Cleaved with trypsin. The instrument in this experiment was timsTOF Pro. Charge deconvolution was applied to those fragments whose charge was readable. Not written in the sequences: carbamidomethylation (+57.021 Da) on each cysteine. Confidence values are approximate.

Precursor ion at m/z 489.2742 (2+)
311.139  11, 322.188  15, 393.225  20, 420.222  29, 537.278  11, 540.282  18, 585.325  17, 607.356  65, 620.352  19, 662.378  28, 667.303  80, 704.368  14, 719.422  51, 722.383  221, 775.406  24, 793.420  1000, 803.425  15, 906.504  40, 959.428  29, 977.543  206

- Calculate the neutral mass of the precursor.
  By the relation M = (m/z − 1.00728) × 2, M is 976.534 Da.

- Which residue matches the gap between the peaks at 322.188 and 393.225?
  The match is alanine (A): gap 71.037, residue mass 71.037.

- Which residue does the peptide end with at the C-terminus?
  The residue is arginine (R).

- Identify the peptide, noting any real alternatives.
  AIADK(+86.04)AFR (prob. 0.90)

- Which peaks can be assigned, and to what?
  322.188 = y2 | 393.225 = y3 | 585.325 = b5 | 607.356 = y4 | 704.368 = y5-18 | 722.383 = y5 | 775.406 = y6-18 | 793.420 = y6 | 803.425 = b7 | 906.504 = y7 | 977.543 = prec

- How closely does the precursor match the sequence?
  Theoretical m/z 489.2744; mass error -0.3 ppm.